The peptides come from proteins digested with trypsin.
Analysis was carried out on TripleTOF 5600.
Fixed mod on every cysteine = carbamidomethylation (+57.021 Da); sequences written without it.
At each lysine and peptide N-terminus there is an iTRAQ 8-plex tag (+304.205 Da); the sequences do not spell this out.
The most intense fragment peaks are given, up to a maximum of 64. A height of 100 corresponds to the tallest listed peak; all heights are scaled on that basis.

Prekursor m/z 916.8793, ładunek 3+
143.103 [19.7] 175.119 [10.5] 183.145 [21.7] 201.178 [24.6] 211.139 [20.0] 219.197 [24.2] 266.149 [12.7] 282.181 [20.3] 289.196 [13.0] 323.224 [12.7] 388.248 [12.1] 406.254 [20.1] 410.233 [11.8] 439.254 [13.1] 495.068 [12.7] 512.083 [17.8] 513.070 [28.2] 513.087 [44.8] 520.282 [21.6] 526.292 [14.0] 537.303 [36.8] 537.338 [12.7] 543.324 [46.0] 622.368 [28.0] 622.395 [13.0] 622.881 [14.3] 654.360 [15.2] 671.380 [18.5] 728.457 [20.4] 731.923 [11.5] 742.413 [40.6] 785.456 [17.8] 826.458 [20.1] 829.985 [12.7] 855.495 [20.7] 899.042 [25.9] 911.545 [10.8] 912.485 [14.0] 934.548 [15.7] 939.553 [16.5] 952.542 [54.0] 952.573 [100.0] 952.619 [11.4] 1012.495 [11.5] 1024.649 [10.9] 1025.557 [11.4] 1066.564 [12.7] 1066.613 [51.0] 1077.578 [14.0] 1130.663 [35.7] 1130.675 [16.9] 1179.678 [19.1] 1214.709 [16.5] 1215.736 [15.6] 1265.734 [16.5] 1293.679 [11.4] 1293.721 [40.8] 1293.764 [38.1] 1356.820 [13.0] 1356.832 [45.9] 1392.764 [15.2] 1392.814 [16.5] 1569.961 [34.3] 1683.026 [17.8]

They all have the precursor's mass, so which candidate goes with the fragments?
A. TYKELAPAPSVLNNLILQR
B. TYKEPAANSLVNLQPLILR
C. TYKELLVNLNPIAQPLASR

Option C, TYKELLVNLNPIAQPLASR.

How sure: 0.99
Annotation: 175.119 (y1); 543.324 (y5); 671.380 (y6); 742.413 (y7); 855.495 (y8); 952.542 (y9); 1066.613 (y10); 1179.678 (y11); 1293.721 (y12); 1392.814 (y13); 406.254 (b1); 1130.663 (b4); 622.368 (b5^2); 1356.832 (b6); 728.457 (b7^2); 1569.961 (b8); 1683.026 (b9); 899.042 (b10^2); 526.292 (y5-17); 654.360 (y6-17); 934.548 (y9-18); 282.181 (internal-PIA)